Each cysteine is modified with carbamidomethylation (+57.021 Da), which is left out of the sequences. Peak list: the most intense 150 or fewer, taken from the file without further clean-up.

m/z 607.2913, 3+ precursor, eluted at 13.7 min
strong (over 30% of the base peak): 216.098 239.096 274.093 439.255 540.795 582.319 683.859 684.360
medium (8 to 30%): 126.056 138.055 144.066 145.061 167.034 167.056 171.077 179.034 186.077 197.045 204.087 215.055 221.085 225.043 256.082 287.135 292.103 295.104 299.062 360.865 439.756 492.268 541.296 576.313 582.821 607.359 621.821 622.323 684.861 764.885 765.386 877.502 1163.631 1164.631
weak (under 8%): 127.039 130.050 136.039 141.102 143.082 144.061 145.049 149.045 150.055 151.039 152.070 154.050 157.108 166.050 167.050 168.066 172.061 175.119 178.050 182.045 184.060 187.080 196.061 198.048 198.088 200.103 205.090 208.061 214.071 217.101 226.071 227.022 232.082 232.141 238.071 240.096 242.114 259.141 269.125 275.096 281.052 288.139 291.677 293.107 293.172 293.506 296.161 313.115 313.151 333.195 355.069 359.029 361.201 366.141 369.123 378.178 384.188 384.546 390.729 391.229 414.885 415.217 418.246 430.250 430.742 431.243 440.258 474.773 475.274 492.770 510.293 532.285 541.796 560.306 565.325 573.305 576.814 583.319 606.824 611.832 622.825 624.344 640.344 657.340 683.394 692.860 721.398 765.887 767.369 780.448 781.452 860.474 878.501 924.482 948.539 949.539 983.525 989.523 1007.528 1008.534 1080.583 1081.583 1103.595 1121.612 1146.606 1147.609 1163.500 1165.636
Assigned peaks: 138.055 is oxonium HexNAc fragment; 143.082 is internal-AA; 144.066 is oxonium HexNAc fragment; 145.061 is b2; 157.108 is y1-H2O; 168.066 is oxonium HexNAc-2H2O; 175.119 is y1; 186.077 is oxonium HexNAc-H2O; 187.080 is oxonium HexNAc-H2O 13C; 198.088 is b3-H2O; 200.103 is internal-GAA; 204.087 is oxonium HexNAc; 205.090 is oxonium HexNAc 13C; 216.098 is b3; 217.101 is b3 13C; 232.141 is y2; 259.141 is a4; 269.125 is b4-H2O; 274.093 is oxonium NeuAc-H2O; 275.096 is oxonium NeuAc-H2O 13C; 287.135 is b4; 288.139 is b4 13C; 291.677 is y5(2+); 292.103 is oxonium NeuAc; 293.107 is oxonium NeuAc 13C; 296.161 is internal-PPT; 366.141 is oxonium HexHexNAc; 384.188 is b5; 390.729 is y7(2+); 391.229 is y7(2+) 13C; 430.250 is y8-H2O(2+); 430.742 is y8-NH3(2+); 431.243 is y8-NH3(2+) 13C; 439.255 is y8(2+); 439.756 is y8(2+) 13C; 440.258 is y8(2+) 13C2; 474.773 is y9(2+); 475.274 is y9(2+) 13C; 510.293 is y10(2+); 582.319 is Y0(2+); 582.821 is Y0(2+) 13C; 583.319 is Y0(2+) 13C2; 683.859 is Y1(2+); 684.360 is Y1(2+) 13C; 684.861 is Y1(2+) 13C2; 780.448 is y7; 781.452 is y7 13C; 860.474 is y8-NH3; 877.502 is y8; 878.501 is y8 13C; 948.539 is y9; 949.539 is y9 13C; 1163.631 is Y0; 1164.631 is Y0 13C; 1165.636 is Y0 13C2
Possible sequences:
  SGAAPPTPPRGR plus O-linked sugar of composition HexNAc1Hex1NeuAc1 (+656.228 Da), site not determined (confidence 0.90)
Precursor neutral mass: 1818.852 Da

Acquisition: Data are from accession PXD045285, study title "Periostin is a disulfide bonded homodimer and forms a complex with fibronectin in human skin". The origin of the sample is Homo sapiens. Sample conditions: material: pulmonary fibroblasts; fraction: gel band 2; extract: silver-stained gel band, in-gel tryptic digest. Proteolysis was carried out with trypsin. Spectra from Orbitrap Eclipse, fragmentation method HCD.